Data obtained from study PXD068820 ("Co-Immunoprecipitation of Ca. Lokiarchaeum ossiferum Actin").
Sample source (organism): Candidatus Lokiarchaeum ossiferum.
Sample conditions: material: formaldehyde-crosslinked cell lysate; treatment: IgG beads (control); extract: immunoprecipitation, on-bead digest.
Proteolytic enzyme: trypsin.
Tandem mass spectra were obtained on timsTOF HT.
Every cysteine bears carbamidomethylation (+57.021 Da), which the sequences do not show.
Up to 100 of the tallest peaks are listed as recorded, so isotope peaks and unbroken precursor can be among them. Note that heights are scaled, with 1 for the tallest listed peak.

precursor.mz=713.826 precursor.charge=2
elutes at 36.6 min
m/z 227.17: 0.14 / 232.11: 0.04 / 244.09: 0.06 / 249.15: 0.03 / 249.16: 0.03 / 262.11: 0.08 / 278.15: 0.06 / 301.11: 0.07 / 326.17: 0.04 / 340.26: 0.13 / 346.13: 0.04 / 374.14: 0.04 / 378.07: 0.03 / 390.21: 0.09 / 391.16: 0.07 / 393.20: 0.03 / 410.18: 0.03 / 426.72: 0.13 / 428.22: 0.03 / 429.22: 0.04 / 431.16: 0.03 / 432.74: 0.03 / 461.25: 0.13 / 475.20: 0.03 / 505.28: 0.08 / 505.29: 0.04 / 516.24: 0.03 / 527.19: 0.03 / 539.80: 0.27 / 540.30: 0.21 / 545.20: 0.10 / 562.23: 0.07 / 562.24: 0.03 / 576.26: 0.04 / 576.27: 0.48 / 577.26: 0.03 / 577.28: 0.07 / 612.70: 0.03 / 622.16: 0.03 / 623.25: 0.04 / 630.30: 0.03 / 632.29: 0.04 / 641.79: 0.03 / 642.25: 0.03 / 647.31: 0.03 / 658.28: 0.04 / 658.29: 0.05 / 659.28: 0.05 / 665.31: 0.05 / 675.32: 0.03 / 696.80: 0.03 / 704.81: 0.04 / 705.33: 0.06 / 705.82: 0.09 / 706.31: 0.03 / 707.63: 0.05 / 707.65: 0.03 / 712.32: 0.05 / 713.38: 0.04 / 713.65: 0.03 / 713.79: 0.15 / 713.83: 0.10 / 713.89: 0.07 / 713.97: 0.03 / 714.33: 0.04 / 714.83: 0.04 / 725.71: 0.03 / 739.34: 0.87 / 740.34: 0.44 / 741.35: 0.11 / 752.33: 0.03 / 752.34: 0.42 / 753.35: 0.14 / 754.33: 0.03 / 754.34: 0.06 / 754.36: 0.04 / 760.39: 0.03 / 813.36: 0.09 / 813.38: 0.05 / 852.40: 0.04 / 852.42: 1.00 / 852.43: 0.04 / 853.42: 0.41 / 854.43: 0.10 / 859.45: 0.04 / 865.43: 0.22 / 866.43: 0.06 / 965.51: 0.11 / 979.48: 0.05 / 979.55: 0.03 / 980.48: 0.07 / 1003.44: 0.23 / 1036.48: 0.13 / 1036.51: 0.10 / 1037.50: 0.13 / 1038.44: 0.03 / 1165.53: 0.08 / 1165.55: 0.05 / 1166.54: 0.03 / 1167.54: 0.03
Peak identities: 262.11 b_2, 278.15 y_2, 301.11 internal NEG, 374.14 b_3-NH3, 391.16 b_3, 431.16 b_4-NH3, 475.20 internal NISC, 505.28 y_4, 545.20 b_5-NH3, 562.23 b_5, 647.31 a_6, 658.29 b_6-NH3, 665.31 y_5, 675.32 b_6, 704.81 p-H2O++, 705.33 p-NH3++, 713.83 p++, 714.33 p++ isotope, 714.83 p++ 2nd isotope, 752.34 y_6, 753.35 y_6 isotope, 754.34 y_6 2nd isotope, 865.43 y_7, 979.48 y_8, 1036.48 y_9, 1165.53 y_10, 1166.54 y_10 isotope, 1167.54 y_10 2nd isotope
Assignment: FNEGNISCINMK - very high, 99%
PTMs: only the fixed ones
Molecular formula: C59H95N17O20S2
Theoretical neutral mass: 1425.6381 Da
Share of listed intensity explained: 23%
Cleavages seen: 8 of 11
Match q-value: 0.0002